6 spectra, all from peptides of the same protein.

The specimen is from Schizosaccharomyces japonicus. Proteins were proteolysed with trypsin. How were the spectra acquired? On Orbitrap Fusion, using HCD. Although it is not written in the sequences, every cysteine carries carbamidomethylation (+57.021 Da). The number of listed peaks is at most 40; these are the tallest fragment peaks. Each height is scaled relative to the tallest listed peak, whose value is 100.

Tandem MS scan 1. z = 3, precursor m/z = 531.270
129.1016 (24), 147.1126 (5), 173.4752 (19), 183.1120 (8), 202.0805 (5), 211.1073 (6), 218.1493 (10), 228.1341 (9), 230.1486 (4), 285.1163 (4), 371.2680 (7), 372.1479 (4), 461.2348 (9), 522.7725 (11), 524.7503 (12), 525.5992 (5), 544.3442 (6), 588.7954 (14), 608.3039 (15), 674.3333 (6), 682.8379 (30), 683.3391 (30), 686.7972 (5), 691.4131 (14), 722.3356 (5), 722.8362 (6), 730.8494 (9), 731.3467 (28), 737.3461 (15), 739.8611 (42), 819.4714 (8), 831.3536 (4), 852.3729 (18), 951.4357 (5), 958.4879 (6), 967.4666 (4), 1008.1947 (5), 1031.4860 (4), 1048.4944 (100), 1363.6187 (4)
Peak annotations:
147.1126  y1 +K
218.1493  y2 +A
461.2348  y4 +NE
608.3039  y5 +F
737.3461  y6 +E
852.3729  y7 +D
951.4357  y8 +V
1048.4944  y9 +P
524.7503  y9^2
588.7954  y10^2 +K
682.8379  y12^2 +ST
739.8611  y13^2 +N
228.1341  b2 +LN
129.1016  y1-18
730.8494  y13-18^2
731.3467  y13-17^2
211.1073  b2-17
967.4666  b9-17
525.5992  parent-17^3
202.0805  NS internal
230.1486  TK internal
683.3391  y12^2+i
Shortlist:
1. LNSTKPVDEFNEAK - 99%

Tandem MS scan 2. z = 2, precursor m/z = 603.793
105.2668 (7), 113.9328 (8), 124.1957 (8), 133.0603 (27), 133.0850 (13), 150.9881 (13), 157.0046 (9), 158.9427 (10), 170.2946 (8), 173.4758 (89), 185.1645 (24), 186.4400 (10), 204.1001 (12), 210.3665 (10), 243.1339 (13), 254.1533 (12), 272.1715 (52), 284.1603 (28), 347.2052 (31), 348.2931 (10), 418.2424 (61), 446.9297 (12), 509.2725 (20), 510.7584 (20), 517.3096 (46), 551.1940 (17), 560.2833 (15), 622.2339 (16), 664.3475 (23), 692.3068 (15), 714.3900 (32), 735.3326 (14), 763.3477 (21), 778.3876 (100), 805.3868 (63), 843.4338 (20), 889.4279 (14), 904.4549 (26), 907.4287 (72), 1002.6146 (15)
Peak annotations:
347.2052  y3 +ATR
418.2424  y4 +A
517.3096  y5 +V
664.3475  y6 +M(+15.99)
778.3876  y7 +N
907.4287  y8 +E
510.7584  y9^2 +L
714.3900  y7-64
843.4338  y8-64
889.4279  y8-18
Shortlist:
1. ADLENM(+15.99)VAATR - 99%

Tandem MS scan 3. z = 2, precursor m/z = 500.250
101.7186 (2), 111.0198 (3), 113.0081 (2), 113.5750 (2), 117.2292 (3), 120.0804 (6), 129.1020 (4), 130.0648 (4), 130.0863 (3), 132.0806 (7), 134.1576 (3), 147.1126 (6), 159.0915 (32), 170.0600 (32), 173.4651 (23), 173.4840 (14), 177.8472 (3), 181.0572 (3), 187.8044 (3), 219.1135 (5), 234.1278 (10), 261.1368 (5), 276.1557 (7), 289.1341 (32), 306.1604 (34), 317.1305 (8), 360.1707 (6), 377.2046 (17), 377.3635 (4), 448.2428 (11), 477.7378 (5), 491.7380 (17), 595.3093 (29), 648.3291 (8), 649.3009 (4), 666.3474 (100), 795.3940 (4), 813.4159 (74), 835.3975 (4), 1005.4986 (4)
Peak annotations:
147.1126  y1 +K
276.1557  y2 +E
377.2046  y3 +T
448.2428  y4 +A
595.3093  y5 +F
666.3474  y6 +A
813.4159  y7 +F
129.1020  y1-18
130.0863  y1-17
306.1604  a2
491.7380  parent-17^2
219.1135  FA internal
120.0804  imm. F
159.0915  imm. W
Shortlist:
1. WFAFATEK - 99%

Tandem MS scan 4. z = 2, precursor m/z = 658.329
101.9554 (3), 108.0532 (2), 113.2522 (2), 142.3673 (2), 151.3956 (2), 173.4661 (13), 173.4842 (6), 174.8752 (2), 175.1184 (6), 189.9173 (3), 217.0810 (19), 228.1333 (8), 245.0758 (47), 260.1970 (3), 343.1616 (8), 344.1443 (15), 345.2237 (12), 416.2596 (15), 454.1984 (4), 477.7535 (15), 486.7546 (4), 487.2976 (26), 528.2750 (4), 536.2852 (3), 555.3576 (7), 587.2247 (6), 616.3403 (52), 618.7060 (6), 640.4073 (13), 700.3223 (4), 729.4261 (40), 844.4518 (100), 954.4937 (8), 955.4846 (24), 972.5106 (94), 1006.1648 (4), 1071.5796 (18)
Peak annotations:
175.1184  y1 +R
345.2237  y3 +GI
416.2596  y4 +A
487.2976  y5 +A
616.3403  y6 +E
729.4261  y7 +L
844.4518  y8 +D
972.5106  y9 +Q
486.7546  y9^2
1071.5796  y10 +V
536.2852  y10^2
245.0758  b2 +DE
344.1443  b3 +V
587.2247  b5 +QD
700.3223  b6 +L
954.4937  y9-18
955.4846  y9-17
477.7535  y9-18^2
454.1984  b4-18
217.0810  a2
228.1333  VQ internal
343.1616  VQD internal
Shortlist:
1. DEVQDLEAAGIR - 99%

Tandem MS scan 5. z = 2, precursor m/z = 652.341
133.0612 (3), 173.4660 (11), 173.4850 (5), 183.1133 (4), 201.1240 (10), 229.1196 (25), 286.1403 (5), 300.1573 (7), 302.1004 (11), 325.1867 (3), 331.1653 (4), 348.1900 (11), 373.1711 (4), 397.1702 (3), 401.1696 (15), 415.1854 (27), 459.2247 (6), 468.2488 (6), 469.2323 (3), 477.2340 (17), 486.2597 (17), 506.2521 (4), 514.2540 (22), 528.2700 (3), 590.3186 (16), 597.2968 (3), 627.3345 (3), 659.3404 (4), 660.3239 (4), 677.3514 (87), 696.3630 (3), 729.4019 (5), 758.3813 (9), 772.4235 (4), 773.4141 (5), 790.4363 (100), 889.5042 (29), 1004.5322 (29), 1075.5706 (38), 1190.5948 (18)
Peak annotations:
348.1900  y3 +NSK
477.2340  y4 +E
590.3186  y5 +I
677.3514  y6 +S
790.4363  y7 +I
889.5042  y8 +V
1004.5322  y9 +D
1075.5706  y10 +A
1190.5948  y11 +D
229.1196  b2 +LD
300.1573  b3 +A
415.1854  b4 +D
514.2540  b5 +V
627.3345  b6 +I
331.1653  y3-17
459.2247  y4-18
659.3404  y6-18
660.3239  y6-17
772.4235  y7-18
773.4141  y7-17
397.1702  b4-18
696.3630  b7-18
201.1240  a2
486.2597  a5
286.1403  ADV internal
302.1004  DAD internal
401.1696  DADV internal
Shortlist:
1. LDADVISIENSK - 99%

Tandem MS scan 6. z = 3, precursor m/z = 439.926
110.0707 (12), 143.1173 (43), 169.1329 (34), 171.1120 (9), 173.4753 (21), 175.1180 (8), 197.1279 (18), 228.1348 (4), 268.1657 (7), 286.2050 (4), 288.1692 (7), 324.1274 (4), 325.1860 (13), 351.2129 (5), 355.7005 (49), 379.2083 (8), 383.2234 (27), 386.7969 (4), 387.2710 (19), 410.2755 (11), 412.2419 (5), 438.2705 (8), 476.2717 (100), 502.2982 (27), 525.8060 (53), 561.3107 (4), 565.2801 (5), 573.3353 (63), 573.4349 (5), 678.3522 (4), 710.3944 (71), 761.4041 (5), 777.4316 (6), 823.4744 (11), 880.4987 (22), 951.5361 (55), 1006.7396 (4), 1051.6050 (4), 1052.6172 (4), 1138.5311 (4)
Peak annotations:
175.1180  y1 +R
387.2710  y3 +LV
502.2982  y4 +D
573.3353  y5 +A
710.3944  y6 +H
355.7005  y6^2
823.4744  y7 +I
412.2419  y7^2
880.4987  y8 +G
951.5361  y9 +A
476.2717  y9^2
525.8060  y10^2 +V
383.2234  y11^3 +P
171.1120  b2 +GL
268.1657  b3 +P
438.2705  b5 +VA
143.1173  a2
410.2755  a5
169.1329  PV-28 internal
197.1279  PV internal
228.1348  VAG internal
324.1274  HAD internal
325.1860  PVAG internal
379.2083  AGIH internal
110.0707  imm. H
Shortlist:
1. GLPVAGIHADLVR - 99%

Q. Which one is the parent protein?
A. 5-methyltetrahydropteroyltriglutamate--homocysteine S-methyltransferase (met26, B6K226).

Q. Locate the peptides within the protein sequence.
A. LNSTKPVDEFNEAK (187-200), GLPVAGIHADLVR (307-319), WFAFATEK (399-406), DEVQDLEAAGIR (640-651), LDADVISIENSK (714-725), ADLENMVAATR (793-803).

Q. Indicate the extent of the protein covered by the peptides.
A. 70 of 810 residues (9%).